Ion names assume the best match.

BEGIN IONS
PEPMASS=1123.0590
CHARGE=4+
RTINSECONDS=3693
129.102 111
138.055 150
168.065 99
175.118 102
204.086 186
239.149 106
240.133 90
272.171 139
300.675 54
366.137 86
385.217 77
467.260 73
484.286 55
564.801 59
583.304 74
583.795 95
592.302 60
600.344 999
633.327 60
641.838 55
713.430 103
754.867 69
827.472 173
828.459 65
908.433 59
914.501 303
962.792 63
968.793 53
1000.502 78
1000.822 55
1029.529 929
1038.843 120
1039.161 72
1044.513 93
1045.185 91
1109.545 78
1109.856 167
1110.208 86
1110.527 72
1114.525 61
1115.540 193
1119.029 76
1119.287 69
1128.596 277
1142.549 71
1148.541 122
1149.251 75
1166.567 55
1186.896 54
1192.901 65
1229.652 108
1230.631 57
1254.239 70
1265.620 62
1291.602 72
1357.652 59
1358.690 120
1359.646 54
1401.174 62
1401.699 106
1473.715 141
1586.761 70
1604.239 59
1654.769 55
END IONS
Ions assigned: {"y1": 175.118, "y5": 600.344, "y5²⁺": 300.675, "y6": 713.430, "y7": 827.472, "y8": 914.501, "y9": 1029.529, "y10": 1128.596, "y10²⁺": 564.801, "y11": 1229.652, "y12": 1358.690, "y13": 1473.715, "b3": 385.217, "b4": 484.286, "b10²⁺": 592.302, "b11²⁺": 641.838, "b26³⁺": 1044.513, "b2-H2O": 239.149, "b2-NH3": 240.133, "b4-NH3": 467.260, "b10-NH3": 1166.567, "b10-H2O²⁺": 583.304, "b10-NH3²⁺": 583.795, "b11-NH3²⁺": 633.327, "b13-NH3²⁺": 754.867}
Putative peptide: QKQVKDNENVVNEYSSELEKHQLYIDETVN(+0.98)SNIPTNLR (high)
Molecular formula: C192H306N54O70
Monoisotopic mass: 4488.2045 Da
Precursor error: +0.5 ppm
Share of listed intensity explained: 56%
Backbone bonds with an ion: 14 of 37
Organism: Homo sapiens
Neutral mass: 4488.207 Da
Order not shown by the fragments: Q1-Q3, K5-V10, N12-I25, P34-L37

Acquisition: The material is from Homo sapiens. The sample: material: ejaculated spermatozoa. The protease used was trypsin. Precursors were fragmented using HCD.